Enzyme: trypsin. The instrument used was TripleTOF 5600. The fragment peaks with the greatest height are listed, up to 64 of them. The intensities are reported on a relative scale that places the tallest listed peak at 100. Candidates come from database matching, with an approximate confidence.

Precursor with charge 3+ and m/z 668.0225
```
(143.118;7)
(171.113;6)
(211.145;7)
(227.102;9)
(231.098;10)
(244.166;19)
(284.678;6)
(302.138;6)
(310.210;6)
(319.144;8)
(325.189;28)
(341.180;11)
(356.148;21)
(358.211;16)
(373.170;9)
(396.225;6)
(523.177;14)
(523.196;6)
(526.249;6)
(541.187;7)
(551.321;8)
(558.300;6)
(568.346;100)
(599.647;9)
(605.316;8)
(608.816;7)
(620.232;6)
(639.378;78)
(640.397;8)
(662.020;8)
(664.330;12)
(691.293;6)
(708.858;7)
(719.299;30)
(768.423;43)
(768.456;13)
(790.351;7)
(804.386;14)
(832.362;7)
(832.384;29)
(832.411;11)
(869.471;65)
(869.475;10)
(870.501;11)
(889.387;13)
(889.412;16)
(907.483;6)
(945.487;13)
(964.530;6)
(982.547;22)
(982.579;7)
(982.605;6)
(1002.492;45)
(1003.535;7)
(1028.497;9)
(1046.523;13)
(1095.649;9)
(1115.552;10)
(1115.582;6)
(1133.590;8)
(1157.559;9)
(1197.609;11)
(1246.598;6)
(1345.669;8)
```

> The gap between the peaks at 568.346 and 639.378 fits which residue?
The two peaks differ by 71.032; this matches alanine (A), residue mass 71.037.

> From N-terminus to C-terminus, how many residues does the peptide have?
Peptide length = 18 residues.

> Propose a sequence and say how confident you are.
1. VAPEEHPM[Oxidation]LLTEAPLNPK, 0.95

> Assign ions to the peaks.
  568.346 y5
  639.378 y6
  869.471 y8
  768.423 y7
  325.189 int PLN
  982.547 y9
  356.148 int PEE
  244.166 y2
  358.211 y3
  889.387 b8-H2O
  341.180 y3-NH3
  231.098 int TE
  1115.552 b10-H2O
  1095.649 y10
  227.102 int PE
  1345.669 b12-H2O
  551.321 y5-NH3
  662.020 prec-H2O³⁺
  143.118 a2
  608.816 b11-H2O²⁺
  211.145 int PL
  708.858 b13-H2O²⁺
  964.530 y9-H2O
  284.678 y5²⁺
  396.225 int APLN
  526.249 b5
  171.113 b2

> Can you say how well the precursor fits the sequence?
The computed m/z is 668.0153; the error is therefore +10.8 ppm.

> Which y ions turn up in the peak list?
y2, y3, y5, y6, y7, y8, y9 and y10.

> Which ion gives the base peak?
m/z 568.346 is labelled y5, which refers to the last 5 residues (PLNPK), charge 1+.